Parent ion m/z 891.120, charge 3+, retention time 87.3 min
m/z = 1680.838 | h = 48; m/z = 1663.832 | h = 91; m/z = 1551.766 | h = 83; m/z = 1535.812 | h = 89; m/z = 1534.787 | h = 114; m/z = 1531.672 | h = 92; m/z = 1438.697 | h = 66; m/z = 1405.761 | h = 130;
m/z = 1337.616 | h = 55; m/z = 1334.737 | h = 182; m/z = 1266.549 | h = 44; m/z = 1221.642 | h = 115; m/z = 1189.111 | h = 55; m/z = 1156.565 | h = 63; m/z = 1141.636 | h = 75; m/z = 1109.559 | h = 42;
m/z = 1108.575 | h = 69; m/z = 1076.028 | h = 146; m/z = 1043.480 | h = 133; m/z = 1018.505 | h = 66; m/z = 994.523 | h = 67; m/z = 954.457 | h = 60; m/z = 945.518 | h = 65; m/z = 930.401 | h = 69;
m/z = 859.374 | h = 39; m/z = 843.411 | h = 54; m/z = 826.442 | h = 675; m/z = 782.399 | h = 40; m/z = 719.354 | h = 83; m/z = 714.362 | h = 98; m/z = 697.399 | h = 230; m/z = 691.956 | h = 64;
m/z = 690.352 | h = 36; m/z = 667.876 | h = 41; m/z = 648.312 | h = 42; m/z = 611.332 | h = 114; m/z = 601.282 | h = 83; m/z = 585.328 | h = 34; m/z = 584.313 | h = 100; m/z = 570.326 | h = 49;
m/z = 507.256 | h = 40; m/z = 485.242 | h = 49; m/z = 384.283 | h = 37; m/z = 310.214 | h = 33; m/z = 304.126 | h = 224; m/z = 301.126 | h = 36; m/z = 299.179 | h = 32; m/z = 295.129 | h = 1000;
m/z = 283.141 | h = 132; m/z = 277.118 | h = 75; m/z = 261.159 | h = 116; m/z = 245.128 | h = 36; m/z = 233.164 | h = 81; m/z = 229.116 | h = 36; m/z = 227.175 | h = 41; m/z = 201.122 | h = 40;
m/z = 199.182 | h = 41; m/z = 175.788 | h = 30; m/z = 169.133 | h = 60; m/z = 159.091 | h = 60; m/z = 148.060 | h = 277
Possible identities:
  RAAGEVIEPANLLAEEKDEDLLFE, probability 99%
Modifications: none
Calculated monoisotopic mass: 2670.3388 Da
Explained intensity: 66%
Bond coverage: 15 of 23
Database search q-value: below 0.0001
Observed mass: 2670.338 Da
Residues the ladder does not order: R1-A3, G4-E5, P9-A10, K17-E19
Fragment ions:
148.06,y1+ +E
295.13,y2+ +F
1266.55,y10+
1337.62,y11+ +A
782.40,y13++ +LL
299.18,b3+ +RAA
485.24,b5+ +GE
584.31,b6+ +V
697.40,b7+ +I
826.44,b8+ +E
994.52,b10+ +PA
1108.58,b11+ +N
1221.64,b12+ +L
611.33,b12++
1334.74,b13+ +L
667.88,b13++
1405.76,b14+ +A
1663.83,b16+ +EE
1018.51,b19++ +KDE
1076.03,b20++ +D
1189.11,b22++ +LL
277.12,y2-H2O+
199.18,internal-LL-CO
201.12,internal-EV-CO
227.18,internal-LL
229.12,internal-EV
233.16,internal-LF-CO
261.16,internal-LF
283.14,internal-PAN

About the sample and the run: The sample was sourced from Bos taurus. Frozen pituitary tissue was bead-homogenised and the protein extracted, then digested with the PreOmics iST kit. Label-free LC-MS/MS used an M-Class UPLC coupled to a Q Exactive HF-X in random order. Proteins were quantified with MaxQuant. Digestion of the proteins employed trypsin. Fragmentation: HCD.